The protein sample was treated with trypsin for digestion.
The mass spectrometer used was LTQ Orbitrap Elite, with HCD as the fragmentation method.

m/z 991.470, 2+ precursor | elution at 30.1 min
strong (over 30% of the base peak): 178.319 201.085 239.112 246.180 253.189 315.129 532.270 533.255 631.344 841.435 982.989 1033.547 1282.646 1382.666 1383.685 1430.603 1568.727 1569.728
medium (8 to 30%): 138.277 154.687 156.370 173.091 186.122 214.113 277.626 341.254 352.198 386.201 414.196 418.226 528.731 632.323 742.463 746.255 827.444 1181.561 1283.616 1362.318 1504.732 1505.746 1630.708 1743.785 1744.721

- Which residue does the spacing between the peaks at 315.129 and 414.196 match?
  That is a gap of 99.067, so it matches valine (V) (residue mass 99.068).

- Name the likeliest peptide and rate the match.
  1. AENVGETTM(+15.99)STTLVNGDVK, almost certain, 99%

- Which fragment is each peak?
  173.09 is a2; 201.09 is b2; 246.18 is y2; 315.13 is b3; 386.20 is a4; 414.20 is b4; 418.23 is y4; 532.27 is y5; 631.34 is y6; 1033.55 is y10; 1382.67 is y13; 1504.73 is y15-CH4SO; 1505.75 is y15-CH4SO isotope; 1568.73 is y15; 1569.73 is y15 isotope

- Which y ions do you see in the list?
  y2, y4, y5, y6, y10, y13 and y15.

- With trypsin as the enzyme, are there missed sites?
  Missed cleavages: none.